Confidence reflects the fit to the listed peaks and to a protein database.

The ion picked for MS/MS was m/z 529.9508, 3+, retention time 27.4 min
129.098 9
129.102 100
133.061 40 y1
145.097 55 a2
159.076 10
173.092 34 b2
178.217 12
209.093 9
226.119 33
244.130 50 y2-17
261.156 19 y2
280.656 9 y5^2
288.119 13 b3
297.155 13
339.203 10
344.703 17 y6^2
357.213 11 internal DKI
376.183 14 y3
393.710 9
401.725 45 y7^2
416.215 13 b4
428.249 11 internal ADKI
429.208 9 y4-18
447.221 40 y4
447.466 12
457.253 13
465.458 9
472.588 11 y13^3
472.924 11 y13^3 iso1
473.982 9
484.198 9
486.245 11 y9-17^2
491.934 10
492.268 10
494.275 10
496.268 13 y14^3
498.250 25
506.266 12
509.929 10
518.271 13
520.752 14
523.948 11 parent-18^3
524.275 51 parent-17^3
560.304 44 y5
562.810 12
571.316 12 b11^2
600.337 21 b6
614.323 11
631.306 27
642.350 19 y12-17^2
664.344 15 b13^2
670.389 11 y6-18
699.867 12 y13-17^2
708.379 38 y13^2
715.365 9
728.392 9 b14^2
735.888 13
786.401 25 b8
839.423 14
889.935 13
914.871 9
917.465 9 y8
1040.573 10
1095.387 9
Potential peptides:
#1 TADKIAADNKLADKN	99%
Monoisotopic mass: 1586.8264 Da
Bonds covered: 13 of 14
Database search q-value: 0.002
From protein: Immunoglobulin G-binding protein A (spa, P38507)
Residues: 433-447
Protein's organism: Staphylococcus aureus

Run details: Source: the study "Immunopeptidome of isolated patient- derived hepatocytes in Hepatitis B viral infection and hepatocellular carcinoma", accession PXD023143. Derived from Homo sapiens. The sample: extract: HLA-I bound peptides (immunoprecipitation). Take into account that no protease digestion was applied to these peptides. Precursors were fragmented using HCD; instrument: Orbitrap Fusion Lumos.